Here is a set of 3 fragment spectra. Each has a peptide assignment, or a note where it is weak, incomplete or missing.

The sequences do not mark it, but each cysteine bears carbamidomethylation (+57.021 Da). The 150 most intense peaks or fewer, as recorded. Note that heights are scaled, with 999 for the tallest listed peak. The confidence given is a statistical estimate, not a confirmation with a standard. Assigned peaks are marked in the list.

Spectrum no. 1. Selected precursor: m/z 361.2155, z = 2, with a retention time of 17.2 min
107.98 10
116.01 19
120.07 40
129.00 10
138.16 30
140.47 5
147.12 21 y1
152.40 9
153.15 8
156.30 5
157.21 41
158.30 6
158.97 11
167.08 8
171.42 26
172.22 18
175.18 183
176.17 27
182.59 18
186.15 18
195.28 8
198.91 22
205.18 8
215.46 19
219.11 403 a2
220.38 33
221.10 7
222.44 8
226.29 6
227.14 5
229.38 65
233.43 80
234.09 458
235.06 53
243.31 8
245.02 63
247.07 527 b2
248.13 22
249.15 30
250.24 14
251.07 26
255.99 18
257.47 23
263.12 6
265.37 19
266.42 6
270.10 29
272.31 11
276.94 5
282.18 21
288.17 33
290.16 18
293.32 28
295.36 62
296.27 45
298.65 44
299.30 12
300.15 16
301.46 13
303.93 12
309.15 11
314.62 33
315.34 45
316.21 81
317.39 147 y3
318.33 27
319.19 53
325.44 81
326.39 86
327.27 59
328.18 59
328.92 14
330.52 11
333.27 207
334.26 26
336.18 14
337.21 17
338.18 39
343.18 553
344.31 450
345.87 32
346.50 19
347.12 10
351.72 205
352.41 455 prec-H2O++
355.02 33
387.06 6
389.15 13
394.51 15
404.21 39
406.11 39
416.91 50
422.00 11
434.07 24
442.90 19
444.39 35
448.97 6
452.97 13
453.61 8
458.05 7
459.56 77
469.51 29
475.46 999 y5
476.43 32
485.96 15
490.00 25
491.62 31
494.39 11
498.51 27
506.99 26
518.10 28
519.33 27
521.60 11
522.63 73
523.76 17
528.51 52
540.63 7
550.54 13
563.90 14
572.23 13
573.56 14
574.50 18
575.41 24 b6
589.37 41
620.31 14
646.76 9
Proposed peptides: {"FVASAVK": "70%"}

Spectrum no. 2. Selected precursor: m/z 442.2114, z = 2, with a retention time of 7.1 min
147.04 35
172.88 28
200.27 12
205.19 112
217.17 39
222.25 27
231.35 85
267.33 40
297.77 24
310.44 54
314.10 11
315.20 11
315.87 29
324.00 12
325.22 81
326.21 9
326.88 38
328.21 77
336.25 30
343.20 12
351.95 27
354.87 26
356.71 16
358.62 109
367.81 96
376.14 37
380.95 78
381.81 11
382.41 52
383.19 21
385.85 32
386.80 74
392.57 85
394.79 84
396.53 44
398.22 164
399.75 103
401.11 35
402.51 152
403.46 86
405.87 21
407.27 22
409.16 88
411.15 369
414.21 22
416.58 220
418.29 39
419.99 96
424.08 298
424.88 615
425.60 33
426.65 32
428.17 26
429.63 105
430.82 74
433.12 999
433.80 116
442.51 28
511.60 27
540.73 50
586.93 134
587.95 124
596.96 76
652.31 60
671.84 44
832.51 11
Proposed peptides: no reliable match

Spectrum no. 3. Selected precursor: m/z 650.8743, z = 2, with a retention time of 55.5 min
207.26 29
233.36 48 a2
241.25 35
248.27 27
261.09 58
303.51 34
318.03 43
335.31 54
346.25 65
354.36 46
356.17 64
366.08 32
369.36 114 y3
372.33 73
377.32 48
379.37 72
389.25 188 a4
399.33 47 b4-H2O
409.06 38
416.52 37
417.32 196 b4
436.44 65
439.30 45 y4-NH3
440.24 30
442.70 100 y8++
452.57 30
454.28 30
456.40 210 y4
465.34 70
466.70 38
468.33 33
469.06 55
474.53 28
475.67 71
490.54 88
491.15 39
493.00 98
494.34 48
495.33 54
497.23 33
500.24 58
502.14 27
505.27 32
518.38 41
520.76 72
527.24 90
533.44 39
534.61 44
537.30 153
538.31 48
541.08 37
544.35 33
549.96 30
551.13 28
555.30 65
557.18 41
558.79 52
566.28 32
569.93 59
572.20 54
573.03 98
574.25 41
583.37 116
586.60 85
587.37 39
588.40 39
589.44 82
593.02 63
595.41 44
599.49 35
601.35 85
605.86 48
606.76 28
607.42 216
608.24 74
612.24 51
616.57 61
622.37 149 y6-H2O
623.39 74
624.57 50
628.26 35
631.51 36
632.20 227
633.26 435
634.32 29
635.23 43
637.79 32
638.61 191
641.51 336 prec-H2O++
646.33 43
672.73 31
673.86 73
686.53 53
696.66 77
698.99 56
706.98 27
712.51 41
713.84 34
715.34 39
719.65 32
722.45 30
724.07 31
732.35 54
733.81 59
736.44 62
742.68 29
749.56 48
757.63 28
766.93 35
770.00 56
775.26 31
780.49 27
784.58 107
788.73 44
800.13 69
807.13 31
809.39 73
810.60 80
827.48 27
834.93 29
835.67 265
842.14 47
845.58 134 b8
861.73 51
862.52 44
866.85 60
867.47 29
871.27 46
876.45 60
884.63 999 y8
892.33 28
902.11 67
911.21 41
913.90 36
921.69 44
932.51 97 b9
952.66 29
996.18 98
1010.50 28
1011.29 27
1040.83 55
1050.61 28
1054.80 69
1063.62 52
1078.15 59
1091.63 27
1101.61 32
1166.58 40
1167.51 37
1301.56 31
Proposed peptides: {"FLGVPFAISPPR": "70%"}

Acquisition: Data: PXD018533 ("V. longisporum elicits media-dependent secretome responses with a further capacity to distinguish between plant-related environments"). Source organism: Verticillium longisporum. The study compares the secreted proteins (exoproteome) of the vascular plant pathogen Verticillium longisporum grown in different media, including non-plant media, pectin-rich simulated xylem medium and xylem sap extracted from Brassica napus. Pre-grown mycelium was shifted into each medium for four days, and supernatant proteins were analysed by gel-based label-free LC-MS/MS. Supernatant proteins precipitated with TCA/acetone, separated by 12% SDS-PAGE, lanes cut into ten slices, in-gel trypsin digestion; C18 PepMap nano-LC with LTQ Velos Pro MS/MS; Proteome Discoverer Sequest/Mascot search, spectral counting. Conditions of this sample: strain: Vl43; material: culture supernatant (exoproteome); medium: simulated xylem medium; time: 4 days in test medium after 4 days pre-culture. Peptides were produced with trypsin as the protease. The peptide ions were fragmented by CID; the mass spectrometer was LTQ Orbitrap Velos. MS2 resolution: low (0.5 m/z tolerance).